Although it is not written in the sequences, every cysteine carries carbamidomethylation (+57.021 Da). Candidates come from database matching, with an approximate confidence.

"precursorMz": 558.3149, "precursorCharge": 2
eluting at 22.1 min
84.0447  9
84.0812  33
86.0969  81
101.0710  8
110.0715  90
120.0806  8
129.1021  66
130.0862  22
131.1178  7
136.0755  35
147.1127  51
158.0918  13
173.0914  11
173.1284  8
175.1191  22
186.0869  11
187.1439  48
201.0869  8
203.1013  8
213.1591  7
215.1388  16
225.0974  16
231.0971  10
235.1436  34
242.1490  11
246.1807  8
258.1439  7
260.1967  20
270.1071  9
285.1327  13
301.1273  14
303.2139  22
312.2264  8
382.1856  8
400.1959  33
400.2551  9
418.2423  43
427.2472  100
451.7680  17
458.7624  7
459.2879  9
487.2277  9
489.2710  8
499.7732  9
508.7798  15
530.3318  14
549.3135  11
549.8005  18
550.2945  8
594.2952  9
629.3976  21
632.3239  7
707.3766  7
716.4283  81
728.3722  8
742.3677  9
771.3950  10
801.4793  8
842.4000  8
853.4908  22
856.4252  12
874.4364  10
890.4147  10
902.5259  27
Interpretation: VYHSVAAQLK (high)
Modified residues: none
Monoisotopic mass: 1114.6135 Da
Precursor mass error: +1.6 ppm
Share of listed intensity explained: 70%
Order not fixed by the main ion series: none
Matched peaks:
84.0447  9 [Q-17 immonium]
84.0812  33 [K-17 immonium]
86.0969  81 [L/I immonium]
101.0710  8 [Q immonium]
110.0715  90 [H immonium]
120.0806  8 [unknown]
129.1021  66 [y(1)-18]
130.0862  22 [y(1)-17]
131.1178  7 [unknown]
136.0755  35 [Y immonium]
147.1127  51 [y(1)]
158.0918  13 [unknown]
173.0914  11 [unknown]
173.1284  8 [unknown]
175.1191  22 [unknown]
186.0869  11 [unknown]
187.1439  48 [unknown]
201.0869  8 [unknown]
203.1013  8 [unknown]
213.1591  7 [unknown]
215.1388  16 [unknown]
225.0974  16 [internal-HS]
231.0971  10 [unknown]
235.1436  34 [a(2)]
242.1490  11 [internal-QL]
246.1807  8 [unknown]
258.1439  7 [internal-SVA]
260.1967  20 [y(2)]
270.1071  9 [unknown]
285.1327  13 [unknown]
301.1273  14 [internal-YH]
303.2139  22 [unknown]
312.2264  8 [unknown]
382.1856  8 [b(3)-18]
400.1959  33 [b(3)]
400.2551  9 [unknown]
418.2423  43 [y(8)-18^2]
427.2472  100 [y(8)^2]
451.7680  17 [unknown]
458.7624  7 [unknown]
459.2879  9 [y(4)]
487.2277  9 [b(4)]
489.2710  8 [unknown]
499.7732  9 [y(9)-18^2]
508.7798  15 [y(9)^2]
530.3318  14 [y(5)]
549.3135  11 [parent-18^2]
549.8005  18 [parent-17^2]
550.2945  8 [unknown]
594.2952  9 [unknown]
629.3976  21 [y(6)]
632.3239  7 [unknown]
707.3766  7 [unknown]
716.4283  81 [y(7)]
728.3722  8 [b(7)]
742.3677  9 [unknown]
771.3950  10 [unknown]
801.4793  8 [unknown]
842.4000  8 [unknown]
853.4908  22 [y(8)]
856.4252  12 [b(8)]
874.4364  10 [unknown]
890.4147  10 [unknown]
902.5259  27 [unknown]

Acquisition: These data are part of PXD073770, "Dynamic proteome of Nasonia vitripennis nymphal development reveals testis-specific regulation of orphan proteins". Sample: Nasonia vitripennis. Protease: trypsin. Measured on Q Exactive HF.